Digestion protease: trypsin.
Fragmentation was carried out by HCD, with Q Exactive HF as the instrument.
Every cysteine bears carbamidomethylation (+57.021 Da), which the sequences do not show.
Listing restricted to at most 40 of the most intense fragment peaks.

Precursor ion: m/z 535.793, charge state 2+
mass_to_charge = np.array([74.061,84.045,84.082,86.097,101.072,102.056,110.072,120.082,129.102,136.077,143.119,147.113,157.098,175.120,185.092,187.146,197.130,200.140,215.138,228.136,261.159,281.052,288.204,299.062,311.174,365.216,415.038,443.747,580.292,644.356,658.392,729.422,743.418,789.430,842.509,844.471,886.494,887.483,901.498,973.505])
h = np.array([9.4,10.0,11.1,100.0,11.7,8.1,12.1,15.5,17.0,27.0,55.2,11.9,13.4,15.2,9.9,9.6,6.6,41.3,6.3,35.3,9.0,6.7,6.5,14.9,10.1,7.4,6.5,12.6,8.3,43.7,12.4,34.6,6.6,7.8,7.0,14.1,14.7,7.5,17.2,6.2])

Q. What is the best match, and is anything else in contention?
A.
1. PSPMQLELR | 99%

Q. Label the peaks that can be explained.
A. 175.120 [y_1+ +R]; 288.204 [y_2+ +L]; 658.392 [y_5+ +QLE]; 789.430 [y_6+ +M]; 886.494 [y_7+ +P]; 443.747 [y_7++]; 973.505 [y_8+ +S]; 185.092 [b_2+ +PS]; 157.098 [a_2+]; 84.045 [immonium E-H2O]; 86.097 [immonium L/I]; 101.072 [immonium Q]; 102.056 [immonium E]

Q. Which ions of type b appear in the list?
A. b2.

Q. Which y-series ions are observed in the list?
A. y1, y2, y5, y6, y7 and y8.

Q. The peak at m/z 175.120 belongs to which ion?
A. m/z 175.120 is due to y_1+, that is, the last residue (R), charge 1+.